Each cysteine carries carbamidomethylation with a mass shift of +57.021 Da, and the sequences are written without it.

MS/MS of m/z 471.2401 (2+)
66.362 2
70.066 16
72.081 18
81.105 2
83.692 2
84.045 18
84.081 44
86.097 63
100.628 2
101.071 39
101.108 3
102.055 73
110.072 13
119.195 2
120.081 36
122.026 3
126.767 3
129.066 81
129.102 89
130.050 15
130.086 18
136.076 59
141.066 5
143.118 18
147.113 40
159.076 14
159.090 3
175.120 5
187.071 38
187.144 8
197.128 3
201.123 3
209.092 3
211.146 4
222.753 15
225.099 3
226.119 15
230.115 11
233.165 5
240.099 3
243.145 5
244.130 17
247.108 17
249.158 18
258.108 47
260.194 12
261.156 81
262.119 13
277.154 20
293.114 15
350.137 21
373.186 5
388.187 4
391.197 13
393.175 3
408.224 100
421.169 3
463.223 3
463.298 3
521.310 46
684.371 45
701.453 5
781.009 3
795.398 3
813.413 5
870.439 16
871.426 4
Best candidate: AGEYIFNK - confident, 99%
PTMs: none; Chemical formula: C44H64N10O13; Error: +0.2 ppm; Cleavages seen: 7 of 7; Observed mass: 940.466 Da
Peak labels:
E-H2O immonium 84.045
K-NH3 immonium 84.081
L/I immonium 86.097
a2+ 101.071
K immonium 101.108
E immonium 102.055
F immonium 120.081
b2+ 129.066
y1-H2O+ 129.102
y1-NH3+ 130.086
Y immonium 136.076
y1+ 147.113
internal GE-CO 159.076
internal GE 187.071
a3+ 230.115
b3-H2O+ 240.099
y2-H2O+ 243.145
y2-NH3+ 244.130
internal YI-CO 249.158
b3+ 258.108
y2+ 261.156
internal FN 262.119
internal YI 277.154
internal EY 293.114
internal GEY 350.137
y3-NH3+ 391.197
a4+ 393.175
y3+ 408.224
b4+ 421.169
y4+ 521.310
y5+ 684.371
y6-H2O+ 795.398
y6+ 813.413
y7+ 870.439

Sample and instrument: organism=Verticillium dahliae JR2. Sample conditions: strain: JR2; material: mycelium; medium: simulated xylem medium; time: 2 days; extract: GFP pull-down eluate. Digested with trypsin. Recorded on Q Exactive HF. Peaks come from MaxQuant's processed lists, in which most multiply charged fragments are given as 1+.